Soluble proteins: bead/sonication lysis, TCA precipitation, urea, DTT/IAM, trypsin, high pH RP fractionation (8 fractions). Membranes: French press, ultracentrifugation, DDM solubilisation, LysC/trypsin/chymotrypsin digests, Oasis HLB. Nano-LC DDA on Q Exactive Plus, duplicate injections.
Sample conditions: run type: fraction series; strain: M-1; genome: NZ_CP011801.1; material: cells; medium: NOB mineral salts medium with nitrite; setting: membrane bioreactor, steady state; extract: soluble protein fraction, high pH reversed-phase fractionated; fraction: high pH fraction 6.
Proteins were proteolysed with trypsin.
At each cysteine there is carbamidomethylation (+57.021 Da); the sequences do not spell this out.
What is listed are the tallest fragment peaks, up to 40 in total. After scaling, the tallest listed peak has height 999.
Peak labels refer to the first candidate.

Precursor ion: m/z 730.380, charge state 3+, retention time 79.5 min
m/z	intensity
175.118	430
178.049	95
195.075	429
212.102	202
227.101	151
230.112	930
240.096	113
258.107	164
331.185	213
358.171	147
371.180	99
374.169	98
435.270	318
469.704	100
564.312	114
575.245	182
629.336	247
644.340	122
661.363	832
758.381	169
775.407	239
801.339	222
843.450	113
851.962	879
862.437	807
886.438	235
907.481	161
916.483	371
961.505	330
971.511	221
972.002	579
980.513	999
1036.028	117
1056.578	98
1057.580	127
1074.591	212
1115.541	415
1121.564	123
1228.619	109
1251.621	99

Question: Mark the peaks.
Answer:
175.118: y1 +R
435.270: y3 +FL
564.312: y4 +E
661.363: y5 +P
331.185: y5²⁺
775.407: y6 +N
862.437: y7 +S
961.505: y8 +V
1074.591: y9 +I
851.962: y14²⁺
916.483: y15²⁺ +E
980.513: y16²⁺ +Q
230.112: b2 +TQ
358.171: b3 +Q
1115.541: b9
1228.619: b10 +I
644.340: y5-NH3
758.381: y6-NH3
1056.578: y9-H2O
843.450: y14-NH3²⁺
907.481: y15-H2O²⁺
971.511: y16-H2O²⁺
972.002: y16-NH3²⁺
1036.028: y17-NH3²⁺
212.102: b2-H2O
227.101: EP internal
240.096: QE-H2O internal
258.107: QE internal
374.169: PEF internal
629.336: PIRFD internal
1057.580: y9-H2O M+1

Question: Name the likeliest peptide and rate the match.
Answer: TQQEPIRFDIVSNPEFLR
Probability correct: 0.99

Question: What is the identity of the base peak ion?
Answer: The annotation at m/z 980.513 is y16²⁺, which stands for the last 16 residues (QEPIRFDIVSNPEFLR), charge 2+.

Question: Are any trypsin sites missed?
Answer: Missed after R7; count 1.

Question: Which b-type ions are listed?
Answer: b2, b3, b9 and b10.